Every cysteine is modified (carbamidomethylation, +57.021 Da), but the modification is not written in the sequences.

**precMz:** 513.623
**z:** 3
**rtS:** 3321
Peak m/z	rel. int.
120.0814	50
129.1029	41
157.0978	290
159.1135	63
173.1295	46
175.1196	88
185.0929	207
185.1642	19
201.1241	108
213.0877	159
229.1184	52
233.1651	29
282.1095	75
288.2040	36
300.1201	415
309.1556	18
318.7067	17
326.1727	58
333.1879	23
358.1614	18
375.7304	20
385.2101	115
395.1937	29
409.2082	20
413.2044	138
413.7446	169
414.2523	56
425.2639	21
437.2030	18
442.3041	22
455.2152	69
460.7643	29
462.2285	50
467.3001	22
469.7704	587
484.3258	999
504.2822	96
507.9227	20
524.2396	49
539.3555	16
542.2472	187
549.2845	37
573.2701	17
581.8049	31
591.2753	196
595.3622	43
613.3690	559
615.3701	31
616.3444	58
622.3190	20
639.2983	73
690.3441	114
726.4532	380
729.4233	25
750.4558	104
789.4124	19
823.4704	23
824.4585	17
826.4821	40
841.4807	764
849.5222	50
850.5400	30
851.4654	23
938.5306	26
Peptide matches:
#1 SLKLPPNVVEESAR (0.90)
PTMs: none
Explained intensity: 13%
Bonds covered: 10 of 13
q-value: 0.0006
Species: Bos taurus
Peptide ends: one end was not made by the enzyme
Order not fixed by the main ion series: S1-L2, K3-L4, S12-A13
Fragment matches: {"173.1295": "a2", "175.1196": "y1", "201.1241": "b2", "318.7067": "b6 2+", "333.1879": "y3", "375.7304": "b7 2+", "425.2639": "b8 2+", "442.3041": "b4", "462.2285": "y4", "539.3555": "b5", "549.2845": "y10 2+", "573.2701": "y5-H2O", "591.2753": "y5", "690.3441": "y6", "750.4558": "b7", "789.4124": "y7", "849.5222": "b8"}

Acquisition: The sample is from Mus musculus. Conditions of this sample: strain: MIN6; material: small extracellular vesicles from beta cells; treatment: pro-inflammatory cytokines. Proteolytic enzyme: trypsin. Fragmentation was carried out by HCD, with Orbitrap Fusion Lumos as the instrument.